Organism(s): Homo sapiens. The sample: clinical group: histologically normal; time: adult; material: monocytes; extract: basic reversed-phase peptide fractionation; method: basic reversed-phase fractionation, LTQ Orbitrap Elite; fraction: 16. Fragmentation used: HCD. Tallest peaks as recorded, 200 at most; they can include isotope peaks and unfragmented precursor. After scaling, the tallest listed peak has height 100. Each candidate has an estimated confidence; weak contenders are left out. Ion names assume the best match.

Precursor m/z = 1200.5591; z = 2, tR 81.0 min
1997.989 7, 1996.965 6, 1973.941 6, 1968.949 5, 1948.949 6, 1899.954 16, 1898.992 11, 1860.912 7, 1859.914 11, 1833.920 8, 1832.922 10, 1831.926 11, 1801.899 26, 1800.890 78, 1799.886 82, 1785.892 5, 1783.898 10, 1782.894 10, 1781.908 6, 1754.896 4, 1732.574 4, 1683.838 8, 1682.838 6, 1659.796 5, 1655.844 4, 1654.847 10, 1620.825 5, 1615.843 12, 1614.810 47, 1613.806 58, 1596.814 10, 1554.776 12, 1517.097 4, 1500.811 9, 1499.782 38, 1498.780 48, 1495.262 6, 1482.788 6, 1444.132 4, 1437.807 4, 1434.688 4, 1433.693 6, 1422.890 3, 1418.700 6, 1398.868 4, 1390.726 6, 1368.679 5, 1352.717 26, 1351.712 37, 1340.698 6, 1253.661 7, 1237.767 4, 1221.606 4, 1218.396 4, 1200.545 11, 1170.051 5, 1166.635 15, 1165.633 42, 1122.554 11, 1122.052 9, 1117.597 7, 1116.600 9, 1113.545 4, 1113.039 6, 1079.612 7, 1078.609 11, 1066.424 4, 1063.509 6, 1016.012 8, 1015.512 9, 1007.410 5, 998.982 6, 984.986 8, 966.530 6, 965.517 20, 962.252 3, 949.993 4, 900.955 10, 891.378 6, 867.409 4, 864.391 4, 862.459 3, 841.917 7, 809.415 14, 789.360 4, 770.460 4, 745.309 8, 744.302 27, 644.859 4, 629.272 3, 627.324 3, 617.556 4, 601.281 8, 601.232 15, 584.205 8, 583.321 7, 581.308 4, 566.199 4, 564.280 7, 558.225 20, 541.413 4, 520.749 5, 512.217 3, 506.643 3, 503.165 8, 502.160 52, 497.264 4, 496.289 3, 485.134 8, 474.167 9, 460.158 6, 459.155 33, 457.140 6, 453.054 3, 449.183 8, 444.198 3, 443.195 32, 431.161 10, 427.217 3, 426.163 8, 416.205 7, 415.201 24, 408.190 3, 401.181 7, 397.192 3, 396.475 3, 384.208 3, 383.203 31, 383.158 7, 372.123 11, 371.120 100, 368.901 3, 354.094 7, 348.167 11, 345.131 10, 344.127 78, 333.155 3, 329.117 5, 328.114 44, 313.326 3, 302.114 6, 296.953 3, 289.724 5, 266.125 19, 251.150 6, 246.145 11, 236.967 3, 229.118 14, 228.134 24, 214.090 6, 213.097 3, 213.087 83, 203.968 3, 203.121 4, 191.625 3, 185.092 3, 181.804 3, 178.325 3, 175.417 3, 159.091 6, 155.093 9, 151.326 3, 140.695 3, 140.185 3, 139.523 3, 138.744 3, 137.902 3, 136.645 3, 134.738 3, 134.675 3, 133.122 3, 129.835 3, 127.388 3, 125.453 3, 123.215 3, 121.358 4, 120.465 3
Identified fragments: 246.145 y2 +QV; 383.203 y3 +H; 496.289 y4 +L; 583.321 y5 +S; 809.415 y7 +PE; 965.517 y8 +R; 1078.609 y9 +L; 1165.633 y10 +S; 1351.712 y11 +W; 1498.780 y12 +F; 1613.806 y13 +D; 1799.886 y14 +W; 371.120 b3 +(carb)-DPD; 502.160 b4 +M; 601.232 b5 +V; 228.134 y2-18; 229.118 y2-17; 474.167 a4; 185.092 internal-PD-28; 213.087 internal-PD; 251.150 internal-LH; 266.125 internal-HQ; 302.114 internal-WD; 344.127 internal-PDM; 401.181 internal-VWD; 427.217 internal-PESL; 443.195 internal-PDMV; 449.183 internal-WDF; 564.280 internal-PESLH; 629.272 internal-PDMVW; 744.302 internal-PDMVWD; 159.091 immonium W; 214.090 internal-PD isotope; 345.131 internal-PDM isotope; 372.123 b3 isotope; 384.208 y3 isotope; 444.198 internal-PDMV isotope; 503.165 b4 isotope; 745.309 internal-PDMVWD isotope; 1079.612 y9 isotope; 1166.635 y10 isotope; 1352.717 y11 isotope; 1499.782 y12 isotope; 1614.810 y13 isotope; 1800.890 y14 isotope; 1801.899 y14 2nd isotope
What it could be:
1) (carb)-DPDMVWDFWSLRPESLHQV (confidence 99%)
Mass error: +1.3 ppm
Share of listed intensity explained: 58%
Bond coverage: 14 of 18
Source protein: Catalase (CAT, P04040)
Location: 178-196
Organism: Homo sapiens
Measured neutral mass: 2399.104 Da
Order not shown by the fragments: D1-D3, P13-E14, Q18-V19